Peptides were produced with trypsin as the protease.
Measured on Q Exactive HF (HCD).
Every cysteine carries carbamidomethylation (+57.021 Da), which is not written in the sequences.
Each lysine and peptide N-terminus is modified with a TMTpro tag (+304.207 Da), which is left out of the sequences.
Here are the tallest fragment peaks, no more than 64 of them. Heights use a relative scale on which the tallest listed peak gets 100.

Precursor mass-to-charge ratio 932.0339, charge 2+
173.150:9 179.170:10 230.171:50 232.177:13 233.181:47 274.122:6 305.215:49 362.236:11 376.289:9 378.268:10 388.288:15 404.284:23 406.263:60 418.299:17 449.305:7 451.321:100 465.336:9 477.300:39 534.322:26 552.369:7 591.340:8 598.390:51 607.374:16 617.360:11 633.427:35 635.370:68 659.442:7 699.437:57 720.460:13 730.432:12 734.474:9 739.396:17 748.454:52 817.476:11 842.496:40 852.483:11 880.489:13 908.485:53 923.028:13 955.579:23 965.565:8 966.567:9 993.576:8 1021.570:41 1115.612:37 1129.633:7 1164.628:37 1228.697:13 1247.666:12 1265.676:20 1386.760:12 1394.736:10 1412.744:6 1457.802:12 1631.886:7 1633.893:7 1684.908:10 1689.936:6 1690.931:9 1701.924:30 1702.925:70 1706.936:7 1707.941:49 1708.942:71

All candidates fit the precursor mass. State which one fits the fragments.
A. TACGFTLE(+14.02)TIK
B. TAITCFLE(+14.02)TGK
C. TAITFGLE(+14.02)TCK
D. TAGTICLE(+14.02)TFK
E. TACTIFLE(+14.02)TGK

Which one? D, TAGTICLE(+14.02)TFK.

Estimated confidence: 90%
Assignments: y1 (451.321), b4 (635.370), b1 (406.263), y3 (699.437), b6 (908.485), b5 (748.454), y2 (598.390), tag ion (305.215), b7 (1021.570), y4 (842.496), b2 (477.300), y6 (1115.612), b8 (1164.628), b3 (534.322), y5 (955.579), b9 (1265.676), a4 (607.374), a6 (880.489), y7 (1228.697), a5 (720.460), parent-18(2+) (923.028), y9 (1386.760), b9-18 (1247.666), y10 (1457.802), b4-18 (617.360), a1 (378.268), b10-18 (1394.736), a7 (993.576), a2 (449.305), internal-IC (274.122), b10 (1412.744)